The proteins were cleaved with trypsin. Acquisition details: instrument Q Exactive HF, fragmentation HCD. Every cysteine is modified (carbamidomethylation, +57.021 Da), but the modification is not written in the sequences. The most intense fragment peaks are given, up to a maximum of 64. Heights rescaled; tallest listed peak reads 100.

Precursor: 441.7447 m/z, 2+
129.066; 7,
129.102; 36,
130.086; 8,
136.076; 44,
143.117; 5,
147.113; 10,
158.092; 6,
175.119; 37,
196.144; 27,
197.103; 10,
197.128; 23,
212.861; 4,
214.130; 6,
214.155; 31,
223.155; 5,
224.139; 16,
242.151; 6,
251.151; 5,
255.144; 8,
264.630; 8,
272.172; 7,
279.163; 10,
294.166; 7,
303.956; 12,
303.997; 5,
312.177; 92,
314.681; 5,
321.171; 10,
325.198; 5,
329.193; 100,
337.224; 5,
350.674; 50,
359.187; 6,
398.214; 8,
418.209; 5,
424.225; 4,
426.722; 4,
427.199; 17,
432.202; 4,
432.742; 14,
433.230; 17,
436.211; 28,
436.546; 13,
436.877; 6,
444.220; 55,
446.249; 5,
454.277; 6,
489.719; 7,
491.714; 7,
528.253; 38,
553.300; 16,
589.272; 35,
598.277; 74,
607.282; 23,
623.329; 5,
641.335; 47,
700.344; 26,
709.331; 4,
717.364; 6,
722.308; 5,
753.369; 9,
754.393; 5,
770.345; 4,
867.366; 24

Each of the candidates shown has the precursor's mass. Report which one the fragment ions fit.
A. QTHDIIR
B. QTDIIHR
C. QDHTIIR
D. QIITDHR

Choice D, QIITDHR. Matched ions (b and y): 1 for A, 2 for B, 1 for C and 8 for D.

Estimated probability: 99%
Ions assigned: 175.12 -> y1; 312.18 -> y2; 427.20 -> y3; 528.25 -> y4; 264.63 -> y4^2; 641.34 -> y5; 321.17 -> y5^2; 242.15 -> b2; 158.09 -> y1-17; 294.17 -> y2-18; 623.33 -> y5-18; 224.14 -> b2-18; 337.22 -> b3-18; 553.30 -> b5-18; 214.16 -> a2; 432.74 -> precursor-18^2; 433.23 -> precursor-17^2